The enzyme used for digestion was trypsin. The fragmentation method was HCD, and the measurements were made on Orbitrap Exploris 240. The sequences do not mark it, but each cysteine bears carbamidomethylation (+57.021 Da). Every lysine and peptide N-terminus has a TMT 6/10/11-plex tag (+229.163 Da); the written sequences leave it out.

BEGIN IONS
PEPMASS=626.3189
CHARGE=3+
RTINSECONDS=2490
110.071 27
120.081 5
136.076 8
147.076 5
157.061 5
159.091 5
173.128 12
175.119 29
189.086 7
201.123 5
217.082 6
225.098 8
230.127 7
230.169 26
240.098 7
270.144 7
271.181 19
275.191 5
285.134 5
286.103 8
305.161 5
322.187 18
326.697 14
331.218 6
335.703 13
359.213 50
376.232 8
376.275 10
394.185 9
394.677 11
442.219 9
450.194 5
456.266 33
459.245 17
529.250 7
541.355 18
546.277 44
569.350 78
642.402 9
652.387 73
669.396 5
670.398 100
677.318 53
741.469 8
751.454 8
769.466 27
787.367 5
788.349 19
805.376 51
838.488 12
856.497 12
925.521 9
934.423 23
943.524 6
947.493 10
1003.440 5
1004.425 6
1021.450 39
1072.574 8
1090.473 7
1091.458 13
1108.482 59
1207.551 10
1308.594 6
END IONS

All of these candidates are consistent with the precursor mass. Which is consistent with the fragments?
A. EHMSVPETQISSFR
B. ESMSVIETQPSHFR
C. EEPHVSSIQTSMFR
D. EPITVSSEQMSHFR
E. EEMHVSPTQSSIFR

D, that is, EPITVSSEQMSHFR.

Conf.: secure
Identified fragments: [(175.119, "y1"), (322.187, "y2"), (459.245, "y3"), (230.127, "y3^2"), (546.277, "y4"), (677.318, "y5"), (805.376, "y6"), (934.423, "y7"), (1021.450, "y8"), (1108.482, "y9"), (1207.551, "y10"), (1308.594, "y11"), (359.213, "b1"), (456.266, "b2"), (569.350, "b3"), (670.398, "b4"), (769.466, "b5"), (856.497, "b6"), (943.524, "b7"), (1072.574, "b8"), (305.161, "y2-NH3"), (442.219, "y3-NH3"), (529.250, "y4-NH3"), (787.367, "y6-H2O"), (788.349, "y6-NH3"), (394.185, "y6-H2O^2"), (394.677, "y6-NH3^2"), (1003.440, "y8-H2O"), (1004.425, "y8-NH3"), (1090.473, "y9-H2O"), (1091.458, "y9-NH3"), (652.387, "b4-H2O"), (751.454, "b5-H2O"), (838.488, "b6-H2O"), (925.521, "b7-H2O"), (331.218, "a1"), (541.355, "a3"), (642.402, "a4"), (741.469, "a5"), (173.128, "int. TV-CO"), (189.086, "int. SE-CO"), (201.123, "int. TV"), (217.082, "int. SE"), (225.098, "int. SH"), (285.134, "int. HF"), (110.071, "immonium H"), (120.081, "immonium F"), (230.169, "whole tag")]